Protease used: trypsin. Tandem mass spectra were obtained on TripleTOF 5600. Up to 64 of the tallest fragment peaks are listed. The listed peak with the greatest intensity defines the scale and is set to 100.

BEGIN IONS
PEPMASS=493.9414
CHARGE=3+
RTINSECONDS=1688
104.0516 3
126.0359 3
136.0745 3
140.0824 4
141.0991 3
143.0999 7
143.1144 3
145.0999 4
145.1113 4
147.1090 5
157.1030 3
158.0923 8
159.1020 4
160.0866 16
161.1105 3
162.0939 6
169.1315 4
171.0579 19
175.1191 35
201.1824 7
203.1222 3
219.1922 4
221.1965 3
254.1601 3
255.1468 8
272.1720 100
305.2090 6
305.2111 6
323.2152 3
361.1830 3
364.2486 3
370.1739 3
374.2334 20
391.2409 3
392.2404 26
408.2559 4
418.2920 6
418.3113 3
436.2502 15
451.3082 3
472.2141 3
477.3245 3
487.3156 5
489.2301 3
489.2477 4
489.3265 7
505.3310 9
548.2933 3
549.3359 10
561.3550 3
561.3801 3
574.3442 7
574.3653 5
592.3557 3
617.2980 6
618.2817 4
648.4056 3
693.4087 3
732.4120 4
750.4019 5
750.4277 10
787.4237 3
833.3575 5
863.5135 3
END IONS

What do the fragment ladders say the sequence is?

The precursor at m/z 493.9414, charge 3+, has a neutral mass of 1478.802 Da.

Reading from the C-terminal end, the y series starts at water plus a proton (19.018):
y1 175.1191: +156.1013 = R
y2 272.1720: +97.0529 = P
y? 617.2980: +345.1260 = a gap (residues unknown)
Final y -> MH+: 862.51 = a gap (residues unknown)

b series, read from the N-terminus, beginning at a proton (1.007):
b1 392.2404: +391.2331 = S with the terminal +304.21
b2 505.3310: +113.0906 = L/I
b3 592.3557: +87.0247 = S
b4 693.4087: +101.0530 = T
b5 750.4277: +57.0190 = G
b6 863.5135: +113.0858 = L/I

So far the sequence reads [+304.2054]-SLSTGL{345.1260}PR, with masses in place of the unread parts. Mass does not tell L from I, so L stands for either.

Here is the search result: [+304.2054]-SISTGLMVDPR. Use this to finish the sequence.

345.1260 Da is MVD, whose residues add up to 345.136.
Its calculated mass is 1478.807 Da, and the precursor gives 1478.802.

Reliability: confident, 99%
Labelled peaks: 104.0516 = immonium M, 158.0923 = y1-NH3, 175.1191 = y1, 254.1601 = y2-H2O, 255.1468 = y2-NH3, 272.1720 = y2, 305.2111 = whole tag, 364.2486 = a1, 370.1739 = y3-NH3, 392.2404 = b1, 477.3245 = a2, 487.3156 = b2-H2O, 505.3310 = b2, 574.3442 = b3-H2O, 592.3557 = b3, 617.2980 = y5, 693.4087 = b4, 732.4120 = b5-H2O, 750.4277 = b5, 787.4237 = y7, 863.5135 = b6